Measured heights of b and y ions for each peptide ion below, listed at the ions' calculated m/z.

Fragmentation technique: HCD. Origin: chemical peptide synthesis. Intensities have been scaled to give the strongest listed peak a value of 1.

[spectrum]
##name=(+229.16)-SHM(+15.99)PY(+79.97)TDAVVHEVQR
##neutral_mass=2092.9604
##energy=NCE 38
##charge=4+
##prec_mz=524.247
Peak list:
175.119|0.23 y1
227.634|0.30 b2^2+
301.152|0.20 b3^2+
303.178|0.10 y2
317.202|0.21 b1
334.677|0.98 y5^2+
349.678|0.02 b4^2+
384.212|0.19 y6^2+
402.246|0.45 y3
433.746|0.03 y7^2+
454.261|1.00 b2
469.264|0.09 y8^2+
471.193|0.15 b5^2+
498.564|0.36 y12^3+
521.717|0.06 b6^2+
521.900|0.02 b11^3+
526.778|0.07 y9^2+
531.289|0.99 y4
564.915|0.03 b12^3+
577.302|0.07 y10^2+
579.230|0.88 b7^2+
601.297|0.25 b3
614.749|0.68 b8^2+
664.283|0.09 b9^2+
668.347|0.86 y5
698.349|0.02 b4
698.816|0.05 y11^2+
713.817|0.02 b10^2+
747.343|0.14 y12^2+
767.416|0.30 y6
866.484|0.05 y7
937.521|0.04 y8
1052.548|0.03 y9
1153.596|0.05 y10
1228.491|0.02 b8

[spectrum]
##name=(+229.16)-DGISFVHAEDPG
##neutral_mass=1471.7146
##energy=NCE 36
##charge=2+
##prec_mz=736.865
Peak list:
173.092|0.22 y2
288.119|0.06 y3
345.197|0.06 b1
402.219|0.03 b2
493.269|0.51 b7^2+
515.303|0.11 b3
528.787|0.25 b8^2+
593.309|0.16 b9^2+
602.335|0.22 b4
625.258|0.03 y6
650.822|0.43 b10^2+
749.403|0.67 b5
848.472|1.00 b6
985.530|0.06 b7
1185.610|0.01 b9
1300.637|0.02 b10

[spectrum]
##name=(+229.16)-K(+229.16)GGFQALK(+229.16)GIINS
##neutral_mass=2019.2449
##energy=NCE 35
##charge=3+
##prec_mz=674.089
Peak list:
220.093|0.24 y2
294.218|0.12 b1^2+
322.728|0.06 b2^2+
333.177|0.09 y3
351.239|0.18 b3^2+
424.773|0.26 b4^2+
488.803|1.00 b5^2+
524.321|0.85 b6^2+
580.863|0.41 b7^2+
587.428|0.09 b1
701.471|0.06 b3
759.492|0.26 b8^2+
788.003|0.38 b9^2+
844.545|0.29 b10^2+
848.539|0.09 b4
860.540|0.21 y6
901.087|0.12 b11^2+
973.624|0.12 y7
976.598|0.06 b5
1044.661|0.12 y8
1047.635|0.09 b6
1160.719|0.06 b7
1172.720|0.03 y9

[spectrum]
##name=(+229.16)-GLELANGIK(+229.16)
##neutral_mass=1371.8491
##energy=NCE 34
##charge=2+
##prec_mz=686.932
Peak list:
287.192|0.28 b1
376.276|1.00 y1
400.276|0.41 b2
489.360|0.13 y2
529.318|0.86 b3
546.381|0.37 y3
642.402|0.52 b4
660.424|0.47 y4
713.440|0.41 b5
731.461|0.48 y5
827.482|0.24 b6
844.545|0.29 y6
884.504|0.23 b7
973.588|0.17 y7
997.588|0.22 b8
1086.672|0.05 y8

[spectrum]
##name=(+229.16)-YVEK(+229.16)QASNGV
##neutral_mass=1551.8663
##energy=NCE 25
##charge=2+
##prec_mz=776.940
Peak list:
289.151|0.04 y3
393.234|0.33 b1
492.302|0.25 b2
553.834|0.38 b5^2+
575.278|0.04 y6
589.353|0.71 b6^2+
621.345|0.28 b3
632.869|0.54 b7^2+
689.890|1.00 b8^2+
718.401|0.56 b9^2+
932.536|0.21 y7
978.602|0.06 b4
1061.579|0.13 y8
1106.661|0.03 b5
1160.647|0.16 y9
1177.698|0.04 b6

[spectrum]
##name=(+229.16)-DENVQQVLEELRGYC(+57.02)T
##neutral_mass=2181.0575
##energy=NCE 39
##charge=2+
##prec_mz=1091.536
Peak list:
280.096|0.18 y2
345.197|0.82 b1
443.159|0.01 y3
474.240|0.56 b2
588.283|1.00 b3
656.282|0.08 y5
687.351|0.48 b4
769.366|0.30 y6
815.410|0.40 b5
841.949|0.05 b12^2+
870.460|0.02 b13^2+
898.409|0.15 y7
943.468|0.43 b6
951.992|0.01 b14^2+
1027.451|0.08 y8
1032.007|0.01 b15^2+
1042.537|0.22 b7
1140.535|0.12 y9
1155.621|0.08 b8
1239.604|0.10 y10
1284.663|0.06 b9
1367.662|0.08 y11
1413.706|0.03 b10
1495.721|0.08 y12
1526.790|0.02 b11
1594.789|0.04 y13
1708.832|0.04 y14
1837.875|0.04 y15

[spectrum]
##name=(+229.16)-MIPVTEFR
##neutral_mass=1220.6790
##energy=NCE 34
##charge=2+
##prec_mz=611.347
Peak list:
175.119|0.32 y1
322.187|1.00 y2
361.211|0.65 b1
474.295|0.83 b2
552.278|0.03 y4
571.348|0.03 b3
670.416|0.25 b4
748.399|0.70 y6
771.464|0.18 b5
861.483|0.26 y7
900.506|0.53 b6
1047.575|0.11 b7

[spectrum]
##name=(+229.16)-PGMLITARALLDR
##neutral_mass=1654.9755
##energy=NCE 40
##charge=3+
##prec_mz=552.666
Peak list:
175.119|1.00 y1
290.146|0.04 y2
372.230|0.02 y6^2+
384.244|0.12 b2
403.230|0.06 y3
407.748|0.03 y7^2+
458.272|0.03 y8^2+
514.814|0.02 y9^2+
515.285|0.44 b3
535.323|0.09 b8^2+
570.842|0.06 b9^2+
571.356|0.06 y10^2+
587.351|0.19 y5
627.384|0.12 b10^2+
628.369|0.45 b4
636.876|0.02 y11^2+
665.387|0.06 y12^2+
683.926|0.06 b11^2+
741.453|0.55 b5
842.501|0.03 b6
913.538|0.02 b7
915.537|0.01 y8

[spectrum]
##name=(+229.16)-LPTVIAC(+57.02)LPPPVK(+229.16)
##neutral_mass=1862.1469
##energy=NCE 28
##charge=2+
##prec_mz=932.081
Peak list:
343.254|0.41 b1
376.276|0.14 y1
541.355|0.03 b3
572.397|0.04 y3
640.423|0.14 b4
669.450|0.12 y4
753.507|0.15 b5
760.957|0.11 y12^2+
766.502|1.00 y5
824.544|0.09 b6
879.586|0.07 y6
984.575|0.11 b7
1039.617|0.06 y7
1097.659|0.39 b8
1110.654|0.09 y8
1194.712|0.02 b9
1223.738|0.06 y9
1520.907|0.08 y12

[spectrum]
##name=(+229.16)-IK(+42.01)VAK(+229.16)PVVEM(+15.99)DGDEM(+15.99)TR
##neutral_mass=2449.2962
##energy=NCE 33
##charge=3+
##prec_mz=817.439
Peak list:
175.119|0.21 y1
276.167|0.09 y2
343.254|0.33 b1
423.202|0.06 y3
513.360|0.25 b2
520.865|1.00 b5^2+
552.245|0.28 y4
569.392|0.03 b6^2+
612.428|0.15 b3
618.926|0.37 b7^2+
668.460|0.30 b8^2+
683.465|0.11 b4
724.293|0.20 y6
732.981|0.25 b9^2+
839.320|0.03 y7
864.013|0.10 b11^2+
950.037|0.09 b13^2+
1014.558|0.04 b14^2+
1040.723|0.03 b5
1054.532|0.01 y16^2+
1410.588|0.02 y12

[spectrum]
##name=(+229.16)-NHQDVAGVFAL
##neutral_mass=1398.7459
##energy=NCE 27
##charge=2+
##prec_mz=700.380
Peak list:
132.102|0.01 y1
203.139|0.04 y2
350.207|0.08 y3
412.217|0.10 b5^2+
447.735|0.12 b6^2+
476.246|0.99 b7^2+
481.272|0.02 b2
525.780|1.00 b8^2+
577.334|0.02 y6
599.314|0.56 b9^2+
609.331|0.02 b3
634.833|0.31 b10^2+
724.358|0.03 b4
823.426|0.05 b5
894.463|0.06 b6
951.485|0.05 b7
1050.553|0.13 b8
1197.621|0.01 b9

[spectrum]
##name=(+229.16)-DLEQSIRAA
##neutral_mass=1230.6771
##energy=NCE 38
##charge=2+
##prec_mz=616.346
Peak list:
161.092|0.19 y2
317.193|0.18 y3
345.197|1.00 b1
387.709|0.02 y7^2+
430.277|0.29 y4
458.281|0.44 b2
517.309|0.13 y5
536.303|0.51 b7^2+
571.822|0.07 b8^2+
587.324|0.92 b3
645.368|0.39 y6
715.382|0.53 b4
774.410|0.28 y7
802.414|0.60 b5
887.495|0.65 y8
915.498|0.11 b6

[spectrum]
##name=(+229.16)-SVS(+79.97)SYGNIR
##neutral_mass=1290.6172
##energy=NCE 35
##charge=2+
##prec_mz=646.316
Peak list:
175.119|1.00 y1
288.203|0.21 y2
317.202|0.50 b1
402.246|0.05 y3
416.271|0.25 b2
459.267|0.16 y4
622.331|0.16 y5
709.363|0.42 y6
1004.429|0.11 b7

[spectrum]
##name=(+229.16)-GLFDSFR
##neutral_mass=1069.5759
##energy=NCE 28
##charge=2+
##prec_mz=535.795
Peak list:
175.119|0.33 y1
287.192|0.04 b1
322.187|0.03 y2
400.276|0.07 b2
409.219|1.00 y3
547.344|0.05 b3
662.371|0.61 b4
749.403|0.11 b5
896.472|0.03 b6